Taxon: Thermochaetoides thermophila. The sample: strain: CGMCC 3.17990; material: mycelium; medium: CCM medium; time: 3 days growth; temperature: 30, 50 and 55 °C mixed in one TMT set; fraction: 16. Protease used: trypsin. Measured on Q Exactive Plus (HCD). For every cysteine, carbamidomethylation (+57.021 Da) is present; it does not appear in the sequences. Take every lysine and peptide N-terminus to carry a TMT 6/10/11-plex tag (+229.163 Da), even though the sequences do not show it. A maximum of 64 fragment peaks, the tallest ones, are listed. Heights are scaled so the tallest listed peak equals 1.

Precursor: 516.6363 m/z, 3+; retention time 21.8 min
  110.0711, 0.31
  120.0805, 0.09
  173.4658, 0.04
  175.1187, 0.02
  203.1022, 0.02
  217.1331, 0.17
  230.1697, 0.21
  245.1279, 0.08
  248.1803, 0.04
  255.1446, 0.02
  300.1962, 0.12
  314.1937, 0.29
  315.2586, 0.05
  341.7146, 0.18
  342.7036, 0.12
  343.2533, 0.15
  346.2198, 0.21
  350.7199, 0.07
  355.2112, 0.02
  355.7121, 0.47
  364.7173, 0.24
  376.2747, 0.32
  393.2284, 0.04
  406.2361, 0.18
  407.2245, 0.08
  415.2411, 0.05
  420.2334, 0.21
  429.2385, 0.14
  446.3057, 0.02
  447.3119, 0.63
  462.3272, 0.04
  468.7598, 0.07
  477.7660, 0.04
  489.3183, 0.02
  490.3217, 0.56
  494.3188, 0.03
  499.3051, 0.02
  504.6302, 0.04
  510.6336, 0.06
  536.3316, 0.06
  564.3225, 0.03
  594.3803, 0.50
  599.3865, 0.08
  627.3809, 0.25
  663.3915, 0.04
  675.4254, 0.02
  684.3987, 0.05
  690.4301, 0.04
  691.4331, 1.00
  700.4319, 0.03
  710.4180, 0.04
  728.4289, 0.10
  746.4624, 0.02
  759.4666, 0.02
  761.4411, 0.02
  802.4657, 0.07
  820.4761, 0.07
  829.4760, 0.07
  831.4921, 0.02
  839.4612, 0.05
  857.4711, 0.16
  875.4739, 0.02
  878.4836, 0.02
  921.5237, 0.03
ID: IFHTEPFAK (confidence 99%)
Modifications: only the fixed ones; Explained intensity: 82%; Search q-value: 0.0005; Protein match: Putative autophagy protein (CTHT_0002060, G0RZ84); Taxon: Chaetomium thermophilum; Neutral mass: 1546.887 Da; Stretches of unproven order: none
Assignments:
y4+	691.4331
y2+	447.3119
b2+	490.3217
y3+	594.3803
b4-H2O++	355.7121
y1+	376.2747
H immonium	110.0711
b3++	314.1937
b3+	627.3809
b4++	364.7173
y4++	346.2198
tag ion	230.1697
b5-H2O++	420.2334
int. PF-CO	217.1331
b5+	857.4711
b1+	343.2533
b5++	429.2385
b4+	728.4289
F immonium	120.0805
a3+	599.3865
int. PF	245.1279
b6-H2O++	468.7598
y5+	820.4761
a5+	829.4760
y5-H2O+	802.4657
p-H2O+++	510.6336
a1+	315.2586
b5-H2O+	839.4612
a2+	462.3272
b6++	477.7660
b4-H2O+	710.4180
y6+	921.5237
a4+	700.4319